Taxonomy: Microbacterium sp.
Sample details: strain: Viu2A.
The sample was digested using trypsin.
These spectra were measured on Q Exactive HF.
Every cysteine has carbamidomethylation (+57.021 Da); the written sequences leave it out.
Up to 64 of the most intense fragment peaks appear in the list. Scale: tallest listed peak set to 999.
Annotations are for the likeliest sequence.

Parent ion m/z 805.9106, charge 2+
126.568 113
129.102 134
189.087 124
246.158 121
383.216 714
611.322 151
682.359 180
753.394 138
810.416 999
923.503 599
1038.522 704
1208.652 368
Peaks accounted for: 246.158: y2 +AR | 383.216: y3 +H | 611.322: y5 +LD | 682.359: y6 +A | 753.394: y7 +A | 810.416: y8 +G | 923.503: y9 +L | 1038.522: y10 +D | 1208.652: y12 +GL | 189.087: int(ST)
Top hit: VSTDGLDLGAALDHAR - near certain
Modifications: none
Molecular formula: C67H111N21O25
Precursor mass error: +0.4 ppm
Explained intensity: 94%
Bonds covered: 9 of 15